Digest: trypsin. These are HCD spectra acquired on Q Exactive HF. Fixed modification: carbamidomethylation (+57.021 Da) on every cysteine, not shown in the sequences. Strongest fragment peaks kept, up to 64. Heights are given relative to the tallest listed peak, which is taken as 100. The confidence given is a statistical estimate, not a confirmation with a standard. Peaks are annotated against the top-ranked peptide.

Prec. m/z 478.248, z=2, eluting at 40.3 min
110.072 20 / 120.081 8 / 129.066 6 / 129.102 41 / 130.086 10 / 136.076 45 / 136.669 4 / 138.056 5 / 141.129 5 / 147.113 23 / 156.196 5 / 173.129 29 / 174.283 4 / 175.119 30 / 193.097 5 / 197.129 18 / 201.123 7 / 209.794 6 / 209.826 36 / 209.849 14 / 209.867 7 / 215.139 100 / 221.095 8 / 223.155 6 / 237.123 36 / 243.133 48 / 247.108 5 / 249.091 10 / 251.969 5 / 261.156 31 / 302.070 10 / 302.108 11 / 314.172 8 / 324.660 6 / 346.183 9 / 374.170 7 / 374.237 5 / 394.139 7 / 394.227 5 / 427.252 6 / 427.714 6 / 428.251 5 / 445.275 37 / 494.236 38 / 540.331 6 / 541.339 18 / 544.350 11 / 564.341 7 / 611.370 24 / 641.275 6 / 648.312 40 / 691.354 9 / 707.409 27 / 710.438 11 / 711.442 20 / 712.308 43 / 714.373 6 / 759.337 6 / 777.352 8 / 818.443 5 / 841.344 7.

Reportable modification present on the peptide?
Yes, the peptide bears oxidation on M1.

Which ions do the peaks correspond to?
147.113 y1 +K
261.156 y2 +N
374.237 y3 +I
445.275 y4 +A
544.350 y5 +V
707.409 y6 +Y
249.091 b2 +M[Oxidation]T
129.102 y1-H2O
130.086 y1-NH3
428.251 y4-NH3
394.139 b3-H2O
221.095 a2
136.076 Imm-Y

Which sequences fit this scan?
M[Oxidation]TYVAINK
Assignment confidence: 99%